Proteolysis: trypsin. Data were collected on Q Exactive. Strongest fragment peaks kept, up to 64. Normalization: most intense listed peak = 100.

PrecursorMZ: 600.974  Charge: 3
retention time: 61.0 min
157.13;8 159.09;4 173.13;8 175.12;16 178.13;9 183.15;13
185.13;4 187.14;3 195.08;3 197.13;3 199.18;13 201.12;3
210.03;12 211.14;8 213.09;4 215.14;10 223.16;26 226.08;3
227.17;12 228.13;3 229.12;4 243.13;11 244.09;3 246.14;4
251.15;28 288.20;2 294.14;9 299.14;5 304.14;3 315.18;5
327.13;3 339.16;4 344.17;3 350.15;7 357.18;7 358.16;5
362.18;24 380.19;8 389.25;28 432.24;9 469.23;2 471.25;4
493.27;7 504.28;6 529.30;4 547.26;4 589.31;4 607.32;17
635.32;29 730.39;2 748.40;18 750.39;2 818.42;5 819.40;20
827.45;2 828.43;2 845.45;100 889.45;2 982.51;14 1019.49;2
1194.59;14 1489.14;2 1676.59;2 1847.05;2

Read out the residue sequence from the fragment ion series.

The precursor sits at m/z 600.974 with charge 3+, so the neutral mass is 1799.900 Da.

Beginning at water plus a proton (19.018), read the y ions from the C-terminus:
y1 175.12: +156.10 = R
y2 288.20: +113.08 = L/I
y3 389.25: +101.05 = T
y4 504.28: +115.03 = D
y5 635.32: +131.04 = M
y6 748.40: +113.08 = L/I
y7 845.45: +97.05 = P
y8 982.51: +137.06 = H
y10 1194.59: +212.08 = a gap that may be D + P (this step gives no order)
The last y ion falls 606.32 short of MH+, which corresponds to residues not identified by this step

Here is the b series, read from the N-terminus and starting from a proton (1.007):
b2 251.15: +250.14 = a gap that may be H + L/I (this step gives no order)
b3 380.19: +129.04 = E
b4 493.27: +113.08 = L/I
b5 607.32: +114.05 = N
b7 819.40: +212.08 = a gap that may be D + P (this step gives no order)

Sequence with mass gaps: (250.14 Da)ELN(212.08 Da)HPLMDTLR. L stands for leucine or isoleucine, which have the same mass.

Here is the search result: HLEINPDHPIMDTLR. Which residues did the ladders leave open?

HL accounts for the 250.14 gap (calc. 250.143).
PD accounts for the 212.08 gap (calc. 212.080).
Its calculated mass is 1799.899 Da, and the precursor gives 1799.900.

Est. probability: 99%
Ions assigned: y1 at 175.12, internal PI-CO at 183.15, internal TL-CO at 187.14, internal TL-H2O at 197.13, internal PI at 211.14, internal PD at 213.09, internal TL at 215.14, a2 at 223.16, internal IN at 228.13, internal LE at 243.13, b2 at 251.15, y2 at 288.20, internal NPD at 327.13, internal EIN-H2O at 339.16, b6-NH3++ at 344.17, internal PDH at 350.15, internal EIN at 357.18, b3-H2O at 362.18, b3 at 380.19, y3 at 389.25, b4 at 493.27, y4 at 504.28, b5-H2O at 589.31, b5 at 607.32, y5 at 635.32, y6-H2O at 730.39, y6 at 748.40, b7 at 819.40, y7-H2O at 827.45, y7-NH3 at 828.43, y7 at 845.45, y8 at 982.51, y10 at 1194.59